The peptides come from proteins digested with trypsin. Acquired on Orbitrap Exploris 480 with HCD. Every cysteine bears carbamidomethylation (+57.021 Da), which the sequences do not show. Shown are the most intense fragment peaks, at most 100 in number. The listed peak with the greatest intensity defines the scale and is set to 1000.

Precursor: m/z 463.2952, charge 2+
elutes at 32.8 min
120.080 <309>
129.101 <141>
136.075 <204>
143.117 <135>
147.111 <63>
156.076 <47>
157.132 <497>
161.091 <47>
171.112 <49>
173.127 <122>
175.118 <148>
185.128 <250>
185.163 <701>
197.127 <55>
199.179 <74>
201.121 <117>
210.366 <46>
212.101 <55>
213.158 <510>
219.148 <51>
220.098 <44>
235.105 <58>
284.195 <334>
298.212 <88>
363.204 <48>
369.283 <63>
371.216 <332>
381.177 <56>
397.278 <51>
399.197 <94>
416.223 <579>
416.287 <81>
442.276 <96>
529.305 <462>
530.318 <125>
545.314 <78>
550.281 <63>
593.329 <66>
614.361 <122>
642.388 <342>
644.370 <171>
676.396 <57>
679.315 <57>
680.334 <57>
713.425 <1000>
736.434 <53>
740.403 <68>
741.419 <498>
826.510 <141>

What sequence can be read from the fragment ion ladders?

Charge 2+ and m/z 463.2952 put the neutral mass of the precursor at 924.576 Da.

Reading from the C-terminal end, the y series starts at water plus a proton (19.018):
y1 175.118: +156.100 = R
y? 416.223: +241.105 = a stretch that the mass alone does not identify
y? 529.305: +113.082 = L/I
y? 642.388: +113.083 = L/I
y? 713.425: +71.037 = A
y? 826.510: +113.085 = L/I
From the last y ion up to MH+: 99.07 = V

b ladder from the N-terminus, baseline proton = 1.007:
b2 213.158: +212.151 = possibly L/I + V (order not shown)
b3 284.195: +71.037 = A
b4 397.278: +113.083 = L/I

From these steps alone: VLALL(241.105 Da)R. L stands for leucine or isoleucine, which have the same mass.

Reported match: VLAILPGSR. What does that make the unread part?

241.105 Da is PGS, whose residues add up to 241.106.
The whole peptide comes to 924.576 Da, against 924.576 measured.

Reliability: very high
Fragment annotation: 157.132 (internal LA-CO); 175.118 (y_1); 185.128 (internal LA); 185.163 (a_2); 213.158 (b_2); 284.195 (b_3); 298.212 (internal LAI); 369.283 (a_4); 397.278 (b_4); 399.197 (y_4-NH3); 416.223 (y_4); 529.305 (y_5); 642.388 (y_6); 713.425 (y_7); 826.510 (y_8)